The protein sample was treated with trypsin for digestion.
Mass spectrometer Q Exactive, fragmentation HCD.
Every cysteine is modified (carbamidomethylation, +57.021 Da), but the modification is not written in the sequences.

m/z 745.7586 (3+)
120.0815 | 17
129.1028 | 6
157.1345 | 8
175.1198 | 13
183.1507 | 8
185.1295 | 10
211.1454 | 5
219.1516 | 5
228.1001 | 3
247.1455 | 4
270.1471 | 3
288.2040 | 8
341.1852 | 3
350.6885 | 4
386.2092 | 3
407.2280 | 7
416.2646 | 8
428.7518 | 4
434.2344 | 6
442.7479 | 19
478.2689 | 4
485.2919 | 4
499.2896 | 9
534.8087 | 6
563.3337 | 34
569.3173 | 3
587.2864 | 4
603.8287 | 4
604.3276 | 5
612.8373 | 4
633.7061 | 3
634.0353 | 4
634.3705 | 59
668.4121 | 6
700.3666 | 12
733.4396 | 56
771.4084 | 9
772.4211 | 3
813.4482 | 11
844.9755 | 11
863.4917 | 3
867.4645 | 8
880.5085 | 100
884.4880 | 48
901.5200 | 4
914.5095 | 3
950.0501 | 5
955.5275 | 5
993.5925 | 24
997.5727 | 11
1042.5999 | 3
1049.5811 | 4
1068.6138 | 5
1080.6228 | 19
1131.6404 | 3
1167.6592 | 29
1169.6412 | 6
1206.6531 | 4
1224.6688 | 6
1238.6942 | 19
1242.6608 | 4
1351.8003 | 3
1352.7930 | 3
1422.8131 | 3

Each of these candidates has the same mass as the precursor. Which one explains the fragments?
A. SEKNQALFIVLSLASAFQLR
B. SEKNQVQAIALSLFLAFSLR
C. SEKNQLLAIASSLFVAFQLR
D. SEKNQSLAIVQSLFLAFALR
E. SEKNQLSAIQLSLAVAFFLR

C, sequence SEKNQLLAIASSLFVAFQLR. b and y ions with a match: 8 for A, 3 for B, 23 for C, 3 for D and 5 for E.

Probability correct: 99%
Ion assignments: {"imm F": 120.0815, "int(LA-CO)": 157.1345, "y1": 175.1198, "int(LA)": 185.1295, "int(FV-CO)": 219.1516, "int(FV)": 247.1455, "y2": 288.2040, "b6^2": 350.6885, "b7^2": 407.2280, "y3": 416.2646, "b8-NH3^2": 434.2344, "b8^2": 442.7479, "b9^2": 499.2896, "b10^2": 534.8087, "y4": 563.3337, "b11-H2O^2": 569.3173, "b5": 587.2864, "b12-H2O^2": 612.8373, "y5": 634.3705, "b6": 700.3666, "y6": 733.4396, "b7": 813.4482, "b8-NH3": 867.4645, "y7": 880.5085, "b8": 884.4880, "y8": 993.5925, "b9": 997.5727, "b10": 1068.6138, "y9": 1080.6228, "y10": 1167.6592, "b12-H2O": 1224.6688, "y11": 1238.6942, "y13": 1422.8131}